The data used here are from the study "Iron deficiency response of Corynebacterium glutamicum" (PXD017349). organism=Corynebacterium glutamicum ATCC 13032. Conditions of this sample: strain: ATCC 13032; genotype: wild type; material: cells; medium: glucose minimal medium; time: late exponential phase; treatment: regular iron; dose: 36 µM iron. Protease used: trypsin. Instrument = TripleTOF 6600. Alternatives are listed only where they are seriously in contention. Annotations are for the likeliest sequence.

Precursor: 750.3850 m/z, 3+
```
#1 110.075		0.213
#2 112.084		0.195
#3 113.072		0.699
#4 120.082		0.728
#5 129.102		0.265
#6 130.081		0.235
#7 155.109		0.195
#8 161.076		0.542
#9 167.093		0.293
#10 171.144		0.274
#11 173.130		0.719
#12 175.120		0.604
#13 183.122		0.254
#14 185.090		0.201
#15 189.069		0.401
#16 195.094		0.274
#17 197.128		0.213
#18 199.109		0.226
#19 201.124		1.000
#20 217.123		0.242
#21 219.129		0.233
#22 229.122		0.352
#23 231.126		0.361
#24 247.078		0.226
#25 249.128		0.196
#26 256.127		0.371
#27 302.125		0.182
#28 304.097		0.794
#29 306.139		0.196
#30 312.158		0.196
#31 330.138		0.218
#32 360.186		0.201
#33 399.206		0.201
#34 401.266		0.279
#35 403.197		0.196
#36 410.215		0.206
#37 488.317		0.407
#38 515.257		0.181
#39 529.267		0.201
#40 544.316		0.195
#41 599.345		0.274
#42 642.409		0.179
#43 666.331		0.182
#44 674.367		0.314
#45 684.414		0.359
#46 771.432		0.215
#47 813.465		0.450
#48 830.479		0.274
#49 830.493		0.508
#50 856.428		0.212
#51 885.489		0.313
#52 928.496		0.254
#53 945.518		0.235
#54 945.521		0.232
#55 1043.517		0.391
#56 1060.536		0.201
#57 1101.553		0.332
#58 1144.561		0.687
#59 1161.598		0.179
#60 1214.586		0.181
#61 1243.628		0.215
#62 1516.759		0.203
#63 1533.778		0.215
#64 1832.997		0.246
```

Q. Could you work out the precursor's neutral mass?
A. Evaluating 3 × (m/z − 1.00728) gives 2248.133 Da.

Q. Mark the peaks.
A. 161.08 = a2, 175.12 = y1, 189.07 = b2, 304.10 = b3, 488.32 = y4, 684.41 = y6-17, 813.47 = y7-17, 830.48 = y7, 928.50 = y8-17, 945.52 = y8, 1043.52 = y9-17, 1060.54 = y9, 1144.56 = y10-17, 1161.60 = y10, 1243.63 = y11-17, 1516.76 = y14-17, 1533.78 = y14, 1833.00 = y17

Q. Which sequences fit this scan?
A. GMDITVVTTAVTDDEGRSLLR
Match probability: 0.99

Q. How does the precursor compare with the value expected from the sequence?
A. The m/z calculates to 750.3862, so the error is -1.7 ppm.

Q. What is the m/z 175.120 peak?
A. m/z 175.120, ion y1, the last residue (R), charge 1+.